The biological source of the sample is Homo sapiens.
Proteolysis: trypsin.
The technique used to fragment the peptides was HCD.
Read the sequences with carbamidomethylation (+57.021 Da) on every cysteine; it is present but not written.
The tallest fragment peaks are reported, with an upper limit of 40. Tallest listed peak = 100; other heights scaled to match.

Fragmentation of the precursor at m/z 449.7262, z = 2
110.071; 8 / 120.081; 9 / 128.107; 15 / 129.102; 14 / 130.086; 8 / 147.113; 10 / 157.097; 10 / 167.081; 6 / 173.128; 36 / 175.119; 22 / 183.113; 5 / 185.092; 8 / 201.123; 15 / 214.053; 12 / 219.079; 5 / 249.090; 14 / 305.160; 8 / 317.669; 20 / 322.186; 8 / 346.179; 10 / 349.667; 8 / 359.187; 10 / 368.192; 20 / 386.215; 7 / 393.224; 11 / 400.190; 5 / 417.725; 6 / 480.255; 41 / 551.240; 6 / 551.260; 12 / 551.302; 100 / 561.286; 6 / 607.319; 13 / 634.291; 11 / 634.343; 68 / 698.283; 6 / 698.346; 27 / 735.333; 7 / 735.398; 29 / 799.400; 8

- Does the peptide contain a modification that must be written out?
  Yes, it is modified: oxidation on M3.

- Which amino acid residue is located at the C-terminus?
  R = arginine.

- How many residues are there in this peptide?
  It contains 8 residues.

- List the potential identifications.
  1. VTM[+15.9949]ASAFR (confident, 99%)

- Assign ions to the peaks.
  480.26: y4
173.13: a2
175.12: y1
317.67: y6-64^2+
368.19: y7-64^2+
201.12: b2
249.09: int(TM[+15.9949])
393.22: y3
120.08: immonium F
305.16: y2-17
349.67: y6^2+
322.19: y2
417.73: prec-64^2+
400.19: y7^2+
219.08: int(M[+15.9949]A)
183.11: b2-18